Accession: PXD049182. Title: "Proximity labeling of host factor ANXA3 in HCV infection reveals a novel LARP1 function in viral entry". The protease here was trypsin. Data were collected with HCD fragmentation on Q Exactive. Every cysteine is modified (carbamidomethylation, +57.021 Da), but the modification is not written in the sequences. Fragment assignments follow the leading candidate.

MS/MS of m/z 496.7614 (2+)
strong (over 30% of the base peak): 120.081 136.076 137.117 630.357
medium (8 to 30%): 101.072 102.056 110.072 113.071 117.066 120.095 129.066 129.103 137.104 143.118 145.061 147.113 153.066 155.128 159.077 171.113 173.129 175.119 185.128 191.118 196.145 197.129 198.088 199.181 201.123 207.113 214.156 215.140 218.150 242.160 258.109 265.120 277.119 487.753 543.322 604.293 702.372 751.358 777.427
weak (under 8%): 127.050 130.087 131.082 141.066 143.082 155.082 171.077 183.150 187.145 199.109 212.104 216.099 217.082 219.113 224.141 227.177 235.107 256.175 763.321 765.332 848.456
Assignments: {"117.066": "a2", "120.081": "F immonium", "127.050": "b2-H2O", "137.117": "y1-H2O", "145.061": "b2", "155.128": "y1", "198.088": "b3-H2O", "216.099": "b3", "242.160": "y2", "487.753": "parent-H2O²⁺", "543.322": "y5", "630.357": "y6", "751.358": "b8", "777.427": "y7", "848.456": "y8"}
Sequence: GSAFSTSISK(+8) (0.99)
Mods: a heavy SILAC label on K10 | Formula: C36[13C]6H69N9[15N]2O16 | Calculated monoisotopic mass: 991.5066 Da | Precursor error: +1.7 ppm | Explained intensity: 41% | Cleavages seen: 6 of 9 | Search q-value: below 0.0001 | From protein: Phenylalanine--tRNA ligase alpha subunit (FARSA, Q9Y285)